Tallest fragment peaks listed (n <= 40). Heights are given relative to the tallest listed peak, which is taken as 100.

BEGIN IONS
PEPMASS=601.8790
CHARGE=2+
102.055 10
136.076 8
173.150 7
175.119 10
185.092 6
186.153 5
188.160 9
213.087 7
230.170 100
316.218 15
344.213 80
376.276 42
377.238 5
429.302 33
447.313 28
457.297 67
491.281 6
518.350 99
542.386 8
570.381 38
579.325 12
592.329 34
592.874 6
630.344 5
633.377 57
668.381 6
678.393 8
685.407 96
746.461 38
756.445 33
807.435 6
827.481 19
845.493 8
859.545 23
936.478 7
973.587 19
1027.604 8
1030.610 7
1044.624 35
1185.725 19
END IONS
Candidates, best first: {"[+229.1629]-NLIDAAK[+229.1629]": "very high, 99%"}
Formula: C48[13C]8H97N11[15N]2O15
Calculated monoisotopic mass: 1201.7436 Da
Precursor error: -0.1 ppm
Intensity explained: 76%
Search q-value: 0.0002
Peak identities: [(230.170, "tag ion"), (316.218, "a1"), (344.213, "b1"), (376.276, "y1"), (429.302, "a2"), (447.313, "y2"), (457.297, "b2"), (518.350, "y3"), (542.386, "a3"), (570.381, "b3"), (592.874, "precursor-H2O²⁺"), (633.377, "y4"), (668.381, "b4-NH3"), (685.407, "b4"), (746.461, "y5"), (756.445, "b5"), (827.481, "b6"), (859.545, "y6")]

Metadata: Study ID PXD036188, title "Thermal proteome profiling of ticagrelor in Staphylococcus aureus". The sample was prepared from Staphylococcus aureus. Experimental condition: tmt mix: ticagrelor doses and temperatures (2D thermal proteome profiling). The sample was digested using trypsin. Instrument for these spectra: Q Exactive.